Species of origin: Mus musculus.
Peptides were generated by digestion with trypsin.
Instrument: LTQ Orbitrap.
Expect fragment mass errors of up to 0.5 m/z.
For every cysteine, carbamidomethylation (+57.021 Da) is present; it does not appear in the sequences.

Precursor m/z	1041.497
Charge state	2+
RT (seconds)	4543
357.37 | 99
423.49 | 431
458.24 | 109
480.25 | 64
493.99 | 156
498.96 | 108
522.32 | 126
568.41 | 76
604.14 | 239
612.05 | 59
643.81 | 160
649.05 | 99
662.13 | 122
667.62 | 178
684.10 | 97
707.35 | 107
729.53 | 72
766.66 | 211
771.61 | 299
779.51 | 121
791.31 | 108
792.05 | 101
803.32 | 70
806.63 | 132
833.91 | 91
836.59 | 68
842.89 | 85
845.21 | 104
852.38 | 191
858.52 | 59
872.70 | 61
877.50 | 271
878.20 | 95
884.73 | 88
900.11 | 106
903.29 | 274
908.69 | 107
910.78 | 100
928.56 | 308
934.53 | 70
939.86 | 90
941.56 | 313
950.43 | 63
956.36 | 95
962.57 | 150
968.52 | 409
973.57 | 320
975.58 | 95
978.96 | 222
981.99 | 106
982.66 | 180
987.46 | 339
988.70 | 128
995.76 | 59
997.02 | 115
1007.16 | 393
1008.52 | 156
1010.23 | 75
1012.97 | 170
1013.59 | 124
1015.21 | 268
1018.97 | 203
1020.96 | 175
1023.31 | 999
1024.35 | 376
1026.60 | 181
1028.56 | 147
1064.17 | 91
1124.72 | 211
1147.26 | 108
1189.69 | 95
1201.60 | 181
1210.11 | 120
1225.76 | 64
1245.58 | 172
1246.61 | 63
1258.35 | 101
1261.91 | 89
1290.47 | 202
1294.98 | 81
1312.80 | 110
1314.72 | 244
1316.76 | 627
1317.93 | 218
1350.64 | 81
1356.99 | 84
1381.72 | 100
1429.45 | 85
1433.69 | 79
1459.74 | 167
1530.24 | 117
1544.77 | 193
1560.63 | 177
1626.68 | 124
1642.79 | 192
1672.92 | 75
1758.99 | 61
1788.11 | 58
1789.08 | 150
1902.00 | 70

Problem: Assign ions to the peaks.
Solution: {"423.49": "y3", "522.32": "y4", "884.73": "y7", "941.56": "y8", "1028.56": "y9", "1245.58": "y11", "1316.76": "y12", "1544.77": "y14", "766.66": "b6", "1312.80": "b12", "1459.74": "b13", "1560.63": "b14", "1788.11": "b16", "1902.00": "b17", "357.37": "b3-H2O", "877.50": "b8-NH3", "1642.79": "b15-NH3", "1246.61": "y11 13C", "1317.93": "y12 13C"}

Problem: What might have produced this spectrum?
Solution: NFLYDIAGCSGNFTVQNR(+6.02)
Confidence in the match: 0.99

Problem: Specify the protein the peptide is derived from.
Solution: GMP synthase [glutamine-hydrolyzing] (Gmps, Q3THK7), residues 205 to 222.

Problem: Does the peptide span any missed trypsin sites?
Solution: No missed sites.

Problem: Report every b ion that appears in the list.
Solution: b6, b12, b13, b14, b16 and b17.

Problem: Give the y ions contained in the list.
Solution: y3, y4, y7, y8, y9, y11, y12 and y14.